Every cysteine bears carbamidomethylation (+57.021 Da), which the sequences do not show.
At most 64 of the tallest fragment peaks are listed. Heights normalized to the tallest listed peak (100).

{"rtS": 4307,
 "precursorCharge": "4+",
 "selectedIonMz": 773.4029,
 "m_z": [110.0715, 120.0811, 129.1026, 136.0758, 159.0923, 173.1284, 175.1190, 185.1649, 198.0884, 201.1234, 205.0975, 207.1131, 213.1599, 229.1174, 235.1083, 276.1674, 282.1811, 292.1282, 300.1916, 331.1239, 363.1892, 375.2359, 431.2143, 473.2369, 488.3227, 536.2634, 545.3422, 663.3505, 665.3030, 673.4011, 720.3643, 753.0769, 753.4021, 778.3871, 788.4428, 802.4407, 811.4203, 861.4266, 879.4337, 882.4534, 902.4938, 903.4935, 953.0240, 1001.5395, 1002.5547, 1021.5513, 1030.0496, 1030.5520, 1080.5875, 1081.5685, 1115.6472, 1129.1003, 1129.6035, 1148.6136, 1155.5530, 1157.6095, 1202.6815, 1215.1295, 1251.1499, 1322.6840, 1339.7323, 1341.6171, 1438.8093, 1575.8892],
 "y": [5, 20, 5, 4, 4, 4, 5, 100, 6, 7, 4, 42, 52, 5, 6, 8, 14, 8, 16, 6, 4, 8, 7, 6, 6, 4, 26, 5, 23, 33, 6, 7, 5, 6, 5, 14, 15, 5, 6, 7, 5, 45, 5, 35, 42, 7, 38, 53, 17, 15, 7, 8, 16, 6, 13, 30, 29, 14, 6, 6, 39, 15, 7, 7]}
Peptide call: LVSFGSADGPTGPTEVHVHSIVTEQGLVTR (prob. 99%)
Modified residues: none
Monoisotopic mass: 3089.5782 Da
Precursor error: +1.4 ppm
Matched intensity: 84%
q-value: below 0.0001
Protein: Uncharacterized protein (LOC101261454, A0A3Q7EJU7)
Protein positions: 377-406
Order taken from the database: L1-V2, G5-A7, E15-V16
Annotated peaks: immonium H (110.0715) | immonium F (120.0811) | internal-SI-CO (173.1284) | y1 (175.1190) | a2 (185.1649) | internal-SI (201.1234) | internal-FG (205.0975) | internal-SF-CO (207.1131) | b2 (213.1599) | internal-EV (229.1174) | internal-SF (235.1083) | y2 (276.1674) | b3-H2O (282.1811) | internal-SFG (292.1282) | b3 (300.1916) | internal-GSAD (331.1239) | y3 (375.2359) | y4 (488.3227) | y5 (545.3422) | internal-PTEVHV (663.3505) | y6 (673.4011) | y28^4 (720.3643) | y21^3 (753.0769) | y14^2 (788.4428) | y7 (802.4407) | y16^2 (902.4938) | y8 (903.4935) | y17^2 (953.0240) | y18^2 (1001.5395) | y9 (1002.5547) | y19-NH3^2 (1021.5513) | y19^2 (1030.0496) | y19^2 isotope (1030.5520) | y20^2 (1080.5875) | y10 (1115.6472) | y21^2 (1129.1003) | y21^2 isotope (1129.6035) | y22-H2O^2 (1148.6136) | y22^2 (1157.6095) | y11 (1202.6815) | y23^2 (1215.1295) | y26^2 (1322.6840) | y12 (1339.7323) | y13 (1438.8093) | y14 (1575.8892)
Probably co-isolated: HAGDLGNITVGEDGTASFTITDK, 3+, precursor 773.71. Ions: y3 (363.1892) | b7 (665.3030) | b8 (778.3871) | y7 (811.4203) | b9 (879.4337) | y8 (882.4534) | y11 (1155.5530) | y13 (1341.6171)

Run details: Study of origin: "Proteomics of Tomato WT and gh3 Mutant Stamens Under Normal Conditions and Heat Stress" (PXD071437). This one is from Solanum lycopersicum. Sample conditions: strain: Micro-Tom; material: stamens from 10 mm floral buds. The proteins had been digested by trypsin. Instrument for these spectra: Q Exactive.